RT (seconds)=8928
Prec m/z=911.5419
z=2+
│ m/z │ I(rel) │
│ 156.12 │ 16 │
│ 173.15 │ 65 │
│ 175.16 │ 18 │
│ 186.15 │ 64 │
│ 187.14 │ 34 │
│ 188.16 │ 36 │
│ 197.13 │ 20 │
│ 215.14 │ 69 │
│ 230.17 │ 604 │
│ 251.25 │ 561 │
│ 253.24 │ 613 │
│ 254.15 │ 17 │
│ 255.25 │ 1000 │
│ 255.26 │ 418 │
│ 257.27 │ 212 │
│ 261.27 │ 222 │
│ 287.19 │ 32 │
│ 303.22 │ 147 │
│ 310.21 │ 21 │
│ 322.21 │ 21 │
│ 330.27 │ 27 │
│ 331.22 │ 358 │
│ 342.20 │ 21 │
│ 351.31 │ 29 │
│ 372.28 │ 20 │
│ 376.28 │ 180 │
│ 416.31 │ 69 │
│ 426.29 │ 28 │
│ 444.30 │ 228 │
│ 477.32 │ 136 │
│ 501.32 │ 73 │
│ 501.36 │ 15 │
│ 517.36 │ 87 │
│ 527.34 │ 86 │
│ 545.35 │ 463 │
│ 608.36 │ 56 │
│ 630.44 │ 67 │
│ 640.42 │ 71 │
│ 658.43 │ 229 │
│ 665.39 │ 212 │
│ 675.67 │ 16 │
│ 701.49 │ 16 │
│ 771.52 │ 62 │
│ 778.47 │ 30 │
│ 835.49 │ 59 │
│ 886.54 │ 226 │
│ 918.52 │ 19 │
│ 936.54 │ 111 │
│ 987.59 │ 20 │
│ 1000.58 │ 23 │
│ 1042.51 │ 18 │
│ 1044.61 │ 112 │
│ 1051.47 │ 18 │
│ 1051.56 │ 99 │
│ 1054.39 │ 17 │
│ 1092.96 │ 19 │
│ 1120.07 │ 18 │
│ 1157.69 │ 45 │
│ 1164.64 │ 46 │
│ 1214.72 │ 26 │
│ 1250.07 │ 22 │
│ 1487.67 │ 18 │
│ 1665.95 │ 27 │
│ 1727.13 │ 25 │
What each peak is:
mz,ion
187.14,int(LT-CO)
197.13,int(LT-H2O)
215.14,int(LT)
230.17,tag ion
303.22,a1
331.22,b1
342.20,int(LLD)
376.28,y1
416.31,a2
426.29,b2-H2O
444.30,b2
477.32,y2
517.36,a3
527.34,b3-H2O
545.35,b3
608.36,y3
630.44,a4
640.42,b4-H2O
658.43,b4
665.39,y4
771.52,b5
778.47,y5
835.49,y6
886.54,b6
918.52,y7-H2O
936.54,y7
987.59,b7
1044.61,b8
1051.56,y8
1157.69,b9
1164.64,y9
1214.72,b10
Top candidate: [TMT6plex]-TLTLLDTGIGMTK[TMT6plex]
Estimated probability: 50%
Other possibilities: [TMT6plex]-TLTLIDTGIGMTK[TMT6plex] (confidence 50%)
Mass alone cannot separate the I and L versions.
Neutral mass: 1821.069 Da

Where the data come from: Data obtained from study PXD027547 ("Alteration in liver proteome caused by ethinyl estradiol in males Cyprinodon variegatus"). In terms of species, the sample is from Cyprinodon variegatus. Conditions of this sample: run type: fraction series; material: liver; sex: male; TMT mix: 5 ethinyl estradiol 100 ng/L pools and 5 solvent control (DMSO) pools; time: 7 days exposure. Digestion protease: trypsin. The instrument used was LTQ Orbitrap Elite.